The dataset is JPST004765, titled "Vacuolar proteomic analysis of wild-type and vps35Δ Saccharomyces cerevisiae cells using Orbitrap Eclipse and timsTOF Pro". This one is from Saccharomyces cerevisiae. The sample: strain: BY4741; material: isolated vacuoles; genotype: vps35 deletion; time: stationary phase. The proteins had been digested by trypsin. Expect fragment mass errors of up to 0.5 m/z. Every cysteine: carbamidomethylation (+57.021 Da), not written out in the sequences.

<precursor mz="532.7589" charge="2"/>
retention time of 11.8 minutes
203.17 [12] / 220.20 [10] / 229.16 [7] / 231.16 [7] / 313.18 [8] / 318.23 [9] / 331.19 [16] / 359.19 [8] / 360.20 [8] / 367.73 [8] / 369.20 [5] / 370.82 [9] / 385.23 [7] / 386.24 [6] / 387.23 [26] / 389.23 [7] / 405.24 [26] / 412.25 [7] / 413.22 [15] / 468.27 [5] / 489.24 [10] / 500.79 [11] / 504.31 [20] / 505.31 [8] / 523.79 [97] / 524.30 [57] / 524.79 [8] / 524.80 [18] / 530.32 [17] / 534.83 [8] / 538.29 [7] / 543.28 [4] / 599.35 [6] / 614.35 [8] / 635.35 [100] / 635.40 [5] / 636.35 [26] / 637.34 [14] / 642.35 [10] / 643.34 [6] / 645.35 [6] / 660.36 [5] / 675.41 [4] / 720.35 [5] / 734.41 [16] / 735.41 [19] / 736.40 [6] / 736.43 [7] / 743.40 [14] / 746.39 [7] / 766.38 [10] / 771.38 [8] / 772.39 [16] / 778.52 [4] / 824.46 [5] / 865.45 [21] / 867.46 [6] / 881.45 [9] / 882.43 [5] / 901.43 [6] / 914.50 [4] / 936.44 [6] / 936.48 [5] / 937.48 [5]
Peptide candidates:
1) QAMVMVEEK (99%)
Modified residues: none
Precursor mass error: -0.9 ppm
Matched intensity: 51%
Cleavages seen: 6 of 8
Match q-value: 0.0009
Protein: Vacuolar protein sorting-associated protein 1 (VPS1, P21576)
Stretches of unproven order: E7-K9
Ion assignments:
313.18,b3-H2O
318.23,y5^2
331.19,b3
367.73,y6^2
387.23,y3-H2O
405.24,y3
412.25,b4-H2O
413.22,b4-NH3
504.31,y4
505.31,y4 iso1
523.79,parent-H2O^2
543.28,b5-H2O
635.35,y5
642.35,b6-H2O
660.36,b6
734.41,y6
771.38,b7-H2O
772.39,b7-NH3
865.45,y7
901.43,b8-NH3
936.44,y8